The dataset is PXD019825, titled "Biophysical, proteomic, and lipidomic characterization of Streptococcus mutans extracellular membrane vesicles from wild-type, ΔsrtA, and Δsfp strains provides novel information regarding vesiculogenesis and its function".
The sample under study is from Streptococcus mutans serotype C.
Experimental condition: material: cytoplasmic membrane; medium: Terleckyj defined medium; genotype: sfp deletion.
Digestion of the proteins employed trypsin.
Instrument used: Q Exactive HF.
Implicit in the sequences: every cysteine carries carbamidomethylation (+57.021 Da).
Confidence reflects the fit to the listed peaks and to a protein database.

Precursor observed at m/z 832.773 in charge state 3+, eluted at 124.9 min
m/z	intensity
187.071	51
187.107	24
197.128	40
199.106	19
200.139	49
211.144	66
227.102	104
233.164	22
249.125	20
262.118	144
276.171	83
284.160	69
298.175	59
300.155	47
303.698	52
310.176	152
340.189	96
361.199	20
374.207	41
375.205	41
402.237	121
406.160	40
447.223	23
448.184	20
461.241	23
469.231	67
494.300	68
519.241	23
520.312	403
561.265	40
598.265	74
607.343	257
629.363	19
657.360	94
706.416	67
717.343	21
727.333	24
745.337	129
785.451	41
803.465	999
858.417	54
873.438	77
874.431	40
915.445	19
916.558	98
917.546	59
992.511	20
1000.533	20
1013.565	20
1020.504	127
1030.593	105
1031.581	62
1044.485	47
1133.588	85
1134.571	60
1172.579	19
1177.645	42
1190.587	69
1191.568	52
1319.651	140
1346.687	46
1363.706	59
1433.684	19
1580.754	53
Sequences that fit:
1. FKPEIEEFIGEFNLPVSPLYK, 0.99
Modified residues: none; Formula: C121H178N24O33; Theoretical neutral mass: 2495.2988 Da; Intensity explained: 85%; Bonds covered: 13 of 20; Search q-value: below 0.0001; Residues whose order the peaks leave open: F1-K2, P3-E7, P18-L19, Y20-K21
Marked peaks: y(2) (310.176), y(4) (520.312), y(5) (607.343), y(6) (706.416), y(7) (803.465), y(7)^2 (402.237), y(8) (916.558), y(9) (1030.593), y(10) (1177.645), y(12) (1363.706), b(2) (276.171), b(7) (873.438), b(8) (1020.504), b(9) (1133.588), b(10) (1190.587), b(11) (1319.651), b(13) (1580.754), y(7)-H2O (785.451), y(9)-NH3 (1013.565), y(12)-NH3 (1346.687), b(10)-H2O (1172.579), a(8) (992.511), int(GE) (187.071), int(VS) (187.107), int(PV) (197.128), int(PE-CO) (199.106), int(LP) (211.144), int(PE) (227.102), int(FN) (262.118), int(PVS) (284.160), int(SPL) (298.175), int(IGE) (300.155), int(PEI) (340.189), int(PLY) (374.207), int(FNL) (375.205), int(EEF) (406.160), int(EFIG) (447.223), int(GEFN) (448.184), int(SPLY) (461.241), int(PEIE) (469.231), int(PVSPL) (494.300), int(IEEF) (519.241), int(PVSPLY) (657.360), int(PEIEEF) (745.337)